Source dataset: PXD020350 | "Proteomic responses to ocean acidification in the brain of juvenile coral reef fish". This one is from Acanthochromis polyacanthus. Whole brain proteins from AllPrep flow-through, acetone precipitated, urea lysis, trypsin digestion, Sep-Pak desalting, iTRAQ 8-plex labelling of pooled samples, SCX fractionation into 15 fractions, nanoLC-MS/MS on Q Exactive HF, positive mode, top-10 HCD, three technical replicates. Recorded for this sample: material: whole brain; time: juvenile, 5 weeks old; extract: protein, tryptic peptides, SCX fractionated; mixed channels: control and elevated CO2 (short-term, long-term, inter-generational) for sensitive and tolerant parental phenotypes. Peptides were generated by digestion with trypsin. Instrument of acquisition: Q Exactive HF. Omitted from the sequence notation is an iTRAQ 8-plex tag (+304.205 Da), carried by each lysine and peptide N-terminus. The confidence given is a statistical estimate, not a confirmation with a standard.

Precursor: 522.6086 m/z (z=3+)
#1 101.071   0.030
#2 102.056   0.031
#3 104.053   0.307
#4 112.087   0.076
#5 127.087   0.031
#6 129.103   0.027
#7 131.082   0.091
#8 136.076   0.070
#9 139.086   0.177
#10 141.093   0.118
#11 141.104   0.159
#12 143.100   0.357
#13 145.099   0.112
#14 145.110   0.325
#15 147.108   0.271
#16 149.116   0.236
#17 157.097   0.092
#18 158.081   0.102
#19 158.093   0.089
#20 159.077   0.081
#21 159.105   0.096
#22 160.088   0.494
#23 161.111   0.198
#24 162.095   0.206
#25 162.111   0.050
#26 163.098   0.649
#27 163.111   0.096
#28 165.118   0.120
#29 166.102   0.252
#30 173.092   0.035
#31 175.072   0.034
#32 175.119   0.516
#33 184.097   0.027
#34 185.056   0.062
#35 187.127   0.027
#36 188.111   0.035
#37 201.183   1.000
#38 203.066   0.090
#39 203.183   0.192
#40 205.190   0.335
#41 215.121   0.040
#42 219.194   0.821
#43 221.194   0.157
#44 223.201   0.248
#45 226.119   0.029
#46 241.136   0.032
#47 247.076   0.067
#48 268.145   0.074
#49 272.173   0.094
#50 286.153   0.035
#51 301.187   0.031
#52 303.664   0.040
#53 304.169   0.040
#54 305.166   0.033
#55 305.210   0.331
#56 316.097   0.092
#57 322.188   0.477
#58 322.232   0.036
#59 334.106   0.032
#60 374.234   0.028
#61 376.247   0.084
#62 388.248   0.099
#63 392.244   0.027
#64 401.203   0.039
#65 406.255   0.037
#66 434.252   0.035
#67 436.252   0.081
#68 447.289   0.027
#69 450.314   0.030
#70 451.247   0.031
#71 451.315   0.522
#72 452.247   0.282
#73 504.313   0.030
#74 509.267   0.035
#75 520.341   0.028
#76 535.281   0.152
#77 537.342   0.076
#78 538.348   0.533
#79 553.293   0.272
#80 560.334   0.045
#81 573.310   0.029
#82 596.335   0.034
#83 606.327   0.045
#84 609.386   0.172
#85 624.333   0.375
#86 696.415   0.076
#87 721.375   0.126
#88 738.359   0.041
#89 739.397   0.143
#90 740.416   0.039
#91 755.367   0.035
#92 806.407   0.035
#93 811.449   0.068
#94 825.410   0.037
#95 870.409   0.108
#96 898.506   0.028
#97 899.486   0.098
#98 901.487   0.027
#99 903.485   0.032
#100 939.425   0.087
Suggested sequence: M(+15.99)TAMDSASK
Confidence: 0.99
Modified residues: oxidation on M1 | Formula: C50[13C]14H112N16[15N]2O22S2 | Monoisotopic mass: 1564.8050 Da | From protein: ATP synthase subunit gamma (A0A3Q1FEA9) | Position in protein: 250-258 | Protein's organism: Acanthochromis polyacanthus | Measured neutral mass: 1564.804 Da
Peaks accounted for: [(104.053, "imm(M)"), (305.210, "intact tag"), (316.097, "int. MDS-H2O"), (334.106, "int. MDS"), (451.315, "y1"), (452.247, "b1"), (520.341, "y2-H2O"), (535.281, "b2-H2O"), (538.348, "y2"), (553.293, "b2"), (560.334, "b3-CH4SO"), (596.335, "a3"), (606.327, "b3-H2O"), (609.386, "y3"), (624.333, "b3"), (696.415, "y4"), (755.367, "b4"), (811.449, "y5"), (870.409, "b5"), (939.425, "b6-H2O")]